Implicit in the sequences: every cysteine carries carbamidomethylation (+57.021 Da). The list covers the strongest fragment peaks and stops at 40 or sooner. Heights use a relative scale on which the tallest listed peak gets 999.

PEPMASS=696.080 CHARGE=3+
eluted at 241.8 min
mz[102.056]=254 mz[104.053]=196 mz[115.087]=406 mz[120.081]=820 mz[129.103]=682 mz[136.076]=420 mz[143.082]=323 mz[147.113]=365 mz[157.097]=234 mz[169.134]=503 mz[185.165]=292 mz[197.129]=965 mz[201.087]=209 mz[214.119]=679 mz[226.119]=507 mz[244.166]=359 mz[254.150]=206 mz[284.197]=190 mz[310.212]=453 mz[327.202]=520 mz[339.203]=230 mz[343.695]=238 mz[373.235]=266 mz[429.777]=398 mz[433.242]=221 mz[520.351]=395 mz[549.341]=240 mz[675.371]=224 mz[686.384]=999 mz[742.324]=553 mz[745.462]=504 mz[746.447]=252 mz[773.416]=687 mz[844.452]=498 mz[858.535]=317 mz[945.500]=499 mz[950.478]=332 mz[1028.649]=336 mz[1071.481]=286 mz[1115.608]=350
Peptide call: PVIPLPQILGLTASPGVGGATK
ID confidence: confident
Share of listed intensity explained: 61%; Bond coverage: 12 of 21; Source protein: Interferon-induced helicase C domain-containing protein 1 (IFIH1, Q9BYX4); Protein positions: 477-498; Taxon: Homo sapiens; Order taken from the database: P1-V2, P4-L5, P6-Q7, P15-V17, G18-T21
Peak assignments: [(129.103, "y1-H2O+"), (147.113, "y1+"), (157.097, "int GV"), (169.134, "a2+"), (197.129, "b2+"), (214.119, "int GVG"), (226.119, "int PQ"), (254.150, "int PGV"), (284.197, "int ILG"), (310.212, "b3+"), (339.203, "int LPQ"), (343.695, "y8++"), (433.242, "y5+"), (520.351, "b5+"), (549.341, "int PLPQI"), (686.384, "y8+"), (745.462, "b7+"), (773.416, "y9+"), (844.452, "y10+"), (945.500, "y11+"), (1028.649, "b10+"), (1115.608, "y13+")]

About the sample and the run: Sampled organism(s): Homo sapiens. Sample conditions: material: cell line; strain: TOV112DR. Proteolytic enzyme: trypsin. Fragmentation: HCD.